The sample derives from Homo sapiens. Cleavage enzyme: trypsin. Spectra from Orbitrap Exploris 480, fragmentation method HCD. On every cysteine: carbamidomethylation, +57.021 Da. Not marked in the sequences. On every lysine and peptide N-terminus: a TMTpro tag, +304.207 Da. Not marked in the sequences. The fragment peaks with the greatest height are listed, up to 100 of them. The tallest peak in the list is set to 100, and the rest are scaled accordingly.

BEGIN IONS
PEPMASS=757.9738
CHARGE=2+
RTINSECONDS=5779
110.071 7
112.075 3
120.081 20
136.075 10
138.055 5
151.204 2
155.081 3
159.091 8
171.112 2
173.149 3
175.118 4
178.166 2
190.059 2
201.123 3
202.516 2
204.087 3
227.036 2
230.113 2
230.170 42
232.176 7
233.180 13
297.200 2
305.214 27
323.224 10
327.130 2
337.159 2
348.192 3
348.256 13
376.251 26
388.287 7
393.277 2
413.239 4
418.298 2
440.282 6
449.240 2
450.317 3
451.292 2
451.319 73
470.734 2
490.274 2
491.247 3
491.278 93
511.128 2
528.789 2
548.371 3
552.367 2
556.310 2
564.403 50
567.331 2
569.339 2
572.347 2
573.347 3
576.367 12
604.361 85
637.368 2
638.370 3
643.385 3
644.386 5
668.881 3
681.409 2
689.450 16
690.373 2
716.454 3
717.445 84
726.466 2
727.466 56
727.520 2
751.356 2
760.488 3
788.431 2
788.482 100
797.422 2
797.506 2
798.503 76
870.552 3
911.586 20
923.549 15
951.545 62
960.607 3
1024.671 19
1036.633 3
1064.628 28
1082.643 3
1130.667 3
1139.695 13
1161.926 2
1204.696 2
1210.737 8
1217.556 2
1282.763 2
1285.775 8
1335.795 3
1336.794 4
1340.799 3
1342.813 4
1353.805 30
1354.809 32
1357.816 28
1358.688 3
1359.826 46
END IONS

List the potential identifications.
1. ADLIAYLK 0.99

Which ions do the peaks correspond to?
ion	m/z
y1	451.32
y2	564.40
y3	727.47
y4	798.50
y5	911.59
y6	1024.67
y7	1139.70
b1	376.25
b2	491.28
b3	604.36
b4	717.45
b5	788.48
b6	951.55
b7	1064.63
a1	348.26
a3	576.37
a4	689.45
a5	760.49
a6	923.55
a7	1036.63
int. IAY	348.19
int. DLIA	413.24
Imm-Y	136.08
cleaved tag	305.21

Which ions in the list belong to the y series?
y1, y2, y3, y4, y5, y6 and y7.

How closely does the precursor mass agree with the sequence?
Error in ppm: -2.3 (calculated m/z 757.9755).

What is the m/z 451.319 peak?
The signal at m/z 451.319 is annotated y1: the last residue (K), charge 1+.

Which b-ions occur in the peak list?
b1, b2, b3, b4, b5, b6 and b7.